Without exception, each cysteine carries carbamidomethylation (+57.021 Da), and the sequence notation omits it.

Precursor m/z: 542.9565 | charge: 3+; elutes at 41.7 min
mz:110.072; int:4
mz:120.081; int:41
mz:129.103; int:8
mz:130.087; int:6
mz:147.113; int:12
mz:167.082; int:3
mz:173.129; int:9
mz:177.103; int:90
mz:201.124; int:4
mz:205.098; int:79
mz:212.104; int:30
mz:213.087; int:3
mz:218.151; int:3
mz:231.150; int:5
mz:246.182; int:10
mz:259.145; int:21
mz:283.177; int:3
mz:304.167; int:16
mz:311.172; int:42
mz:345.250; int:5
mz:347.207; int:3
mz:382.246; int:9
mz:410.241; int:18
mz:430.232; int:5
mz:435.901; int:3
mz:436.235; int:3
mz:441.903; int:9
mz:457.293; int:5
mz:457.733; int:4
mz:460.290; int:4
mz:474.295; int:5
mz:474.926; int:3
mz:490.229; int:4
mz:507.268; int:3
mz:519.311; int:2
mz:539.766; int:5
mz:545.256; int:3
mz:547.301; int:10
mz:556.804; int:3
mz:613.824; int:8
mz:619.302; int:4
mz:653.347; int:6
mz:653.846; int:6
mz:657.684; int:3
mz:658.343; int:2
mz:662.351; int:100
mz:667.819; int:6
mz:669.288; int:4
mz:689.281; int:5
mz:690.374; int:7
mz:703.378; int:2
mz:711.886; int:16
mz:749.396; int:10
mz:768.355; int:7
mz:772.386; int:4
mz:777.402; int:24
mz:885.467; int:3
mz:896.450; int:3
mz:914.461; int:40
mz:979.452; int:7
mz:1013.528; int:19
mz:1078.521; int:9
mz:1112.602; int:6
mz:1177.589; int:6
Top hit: GFVPNVVHSSEEVVK [99%]
PTMs: none; Molecular formula: C73H115N19O23; Theoretical neutral mass: 1625.8413 Da; Cleavages seen: 12 of 14; Residues whose order the peaks leave open: G1-F2, S10-E11
Assignments: imm. H = 110.072, imm. F = 120.081, y1-H2O = 129.103, y1-NH3 = 130.087, y1 = 147.113, y3++ = 173.129, a2 = 177.103, b2 = 205.098, int PN = 212.104, y2 = 246.182, b3 = 304.167, int VPN = 311.172, y3 = 345.250, int VPNV = 410.241, y12+++ = 441.903, y8++ = 457.733, y4 = 474.295, y13+++ = 474.926, y9++ = 507.268, int PNVVH = 547.301, y10++ = 556.804, y11++ = 613.824, y12-H2O++ = 653.347, y12-H2O++ M+1 = 653.846, y12++ = 662.351, y6 = 690.374, y13-NH3++ = 703.378, y13++ = 711.886, y7 = 777.402, y8-H2O = 896.450, y8 = 914.461, y9 = 1013.528, y10 = 1112.602

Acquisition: Sample from Homo sapiens. MS/MS fragmentation: HCD.